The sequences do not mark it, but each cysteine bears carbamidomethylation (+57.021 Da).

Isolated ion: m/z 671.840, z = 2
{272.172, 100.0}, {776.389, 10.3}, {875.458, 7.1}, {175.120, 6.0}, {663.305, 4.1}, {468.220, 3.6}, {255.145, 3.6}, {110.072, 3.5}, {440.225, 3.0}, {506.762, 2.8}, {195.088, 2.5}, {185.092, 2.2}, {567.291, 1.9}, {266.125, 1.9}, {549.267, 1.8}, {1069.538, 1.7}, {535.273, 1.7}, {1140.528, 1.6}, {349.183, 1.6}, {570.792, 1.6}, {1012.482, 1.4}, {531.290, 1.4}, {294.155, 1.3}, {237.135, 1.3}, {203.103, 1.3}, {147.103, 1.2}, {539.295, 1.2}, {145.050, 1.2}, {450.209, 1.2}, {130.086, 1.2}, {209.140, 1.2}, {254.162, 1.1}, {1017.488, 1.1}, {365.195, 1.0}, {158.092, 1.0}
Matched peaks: 175.120 y1+ +R, 349.183 y3+ +SS, 549.267 y5+ +AE, 663.305 y6+ +N, 776.389 y7+ +L, 875.458 y8+ +V, 506.762 y9++ +H, 1069.538 y10+ +G, 535.273 y10++, 570.792 y11++ +A, 203.103 b2+ +TT, 468.220 b5+ +AGH, 567.291 b6+ +V, 158.092 y1-NH3+, 185.092 b2-H2O+, 450.209 b5-H2O+, 440.225 a5+, 539.295 a6+, 266.125 int. AGH, 294.155 int. GHV, 365.195 int. AGHV, 110.072 imm H
Likeliest peptide: TTAGHVLNAESSR - 99%
PTMs: none | Chemical formula: C54H91N19O21 | Monoisotopic mass: 1341.6637 Da | Share of listed intensity explained: 34%

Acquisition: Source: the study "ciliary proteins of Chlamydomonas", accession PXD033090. This one is from Chlamydomonas reinhardtii. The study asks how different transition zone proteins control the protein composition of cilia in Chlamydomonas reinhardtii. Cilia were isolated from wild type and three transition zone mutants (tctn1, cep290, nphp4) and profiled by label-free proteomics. Sample details: strain: 21gr (CC-1690, mt+); genotype: wild type; material: cilia. Digestion: trypsin. Data were collected with HCD fragmentation on Q Exactive HF.